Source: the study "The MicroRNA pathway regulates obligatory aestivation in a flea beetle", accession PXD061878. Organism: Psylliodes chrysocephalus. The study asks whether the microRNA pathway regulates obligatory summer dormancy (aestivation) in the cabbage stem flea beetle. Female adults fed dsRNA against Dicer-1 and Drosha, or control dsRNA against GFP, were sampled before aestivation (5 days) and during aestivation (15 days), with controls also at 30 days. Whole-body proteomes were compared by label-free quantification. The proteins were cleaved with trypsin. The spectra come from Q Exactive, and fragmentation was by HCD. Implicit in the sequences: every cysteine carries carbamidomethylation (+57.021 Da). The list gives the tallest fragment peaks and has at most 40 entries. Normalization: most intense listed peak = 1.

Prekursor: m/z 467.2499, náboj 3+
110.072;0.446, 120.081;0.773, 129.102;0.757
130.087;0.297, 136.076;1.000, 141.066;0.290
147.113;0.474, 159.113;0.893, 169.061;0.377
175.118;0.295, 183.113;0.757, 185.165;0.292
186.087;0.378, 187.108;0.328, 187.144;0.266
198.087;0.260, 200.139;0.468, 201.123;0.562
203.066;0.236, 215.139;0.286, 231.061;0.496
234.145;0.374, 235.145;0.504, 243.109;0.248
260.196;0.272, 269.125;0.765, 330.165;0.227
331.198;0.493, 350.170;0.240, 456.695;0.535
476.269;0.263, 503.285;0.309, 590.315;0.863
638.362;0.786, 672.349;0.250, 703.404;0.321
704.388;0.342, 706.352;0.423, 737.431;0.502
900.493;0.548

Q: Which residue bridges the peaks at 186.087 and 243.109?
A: The spacing comes out at 57.022. That corresponds to glycine (G), residue mass 57.021.

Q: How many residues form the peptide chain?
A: 14 residues in total.

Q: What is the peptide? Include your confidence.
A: ANGASVYVGIHPSK, 99%

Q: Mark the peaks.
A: y1 +K at 147.113; y2 +S at 234.145; y3 +P at 331.198; y6 +GIH at 638.362; y7 +V at 737.431; y8 +Y at 900.493; b2 +AN at 186.087; b3 +G at 243.109; y1-H2O at 129.102; y1-NH3 at 130.087; b2-NH3 at 169.061; int(SVY) at 350.170; H immonium at 110.072; Y immonium at 136.076

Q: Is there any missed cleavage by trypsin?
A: Missed sites: 0.

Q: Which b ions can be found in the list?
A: b2 and b3.

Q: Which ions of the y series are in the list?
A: y1, y2, y3, y6, y7 and y8.

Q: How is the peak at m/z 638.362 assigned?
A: m/z 638.362, ion y6, the last 6 residues (GIHPSK), charge 1+.